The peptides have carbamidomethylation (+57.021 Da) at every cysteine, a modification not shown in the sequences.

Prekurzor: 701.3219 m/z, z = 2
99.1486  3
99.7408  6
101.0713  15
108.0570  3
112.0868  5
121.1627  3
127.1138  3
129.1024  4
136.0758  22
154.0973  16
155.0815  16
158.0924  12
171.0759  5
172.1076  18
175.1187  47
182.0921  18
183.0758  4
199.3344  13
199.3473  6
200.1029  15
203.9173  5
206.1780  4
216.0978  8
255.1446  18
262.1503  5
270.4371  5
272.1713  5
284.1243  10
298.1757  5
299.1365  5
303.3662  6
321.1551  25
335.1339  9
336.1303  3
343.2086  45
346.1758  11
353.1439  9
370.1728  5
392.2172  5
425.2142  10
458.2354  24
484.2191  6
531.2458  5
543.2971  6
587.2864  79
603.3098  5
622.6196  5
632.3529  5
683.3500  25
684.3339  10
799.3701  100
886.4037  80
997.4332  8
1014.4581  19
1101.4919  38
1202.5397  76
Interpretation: QATSQSPYNYSR, 0.99
Modified residues: none; Explained intensity: 56%; Bonds covered: 8 of 11; Protein match: Putative leucine-rich transmembrane proteins (A0A3Q0KPC2); Protein positions: 405-416; Residues whose order the peaks leave open: Q1-A2, P7-N9
Ions assigned:
- a1, 101.0713
- imm. R-17, 112.0868
- imm. Y, 136.0758
- y1-17, 158.0924
- a2, 172.1076
- y1, 175.1187
- b2-18, 182.0921
- b2-17, 183.0758
- b2, 200.1029
- internal SQ, 216.0978
- y2, 262.1503
- b3-17, 284.1243
- b4-18, 370.1728
- y3, 425.2142
- y6, 799.3701
- y7, 886.4037
- y8-17, 997.4332
- y8, 1014.4581
- y9, 1101.4919
- y10, 1202.5397

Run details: The sample was sourced from Schistosoma mansoni. Conditions of this sample: material: esophageal fragment of adult worm; time: adult, 45 days after mouse infection. Proteolytic enzyme: trypsin. The experiment used Q Exactive HF as its mass spectrometer.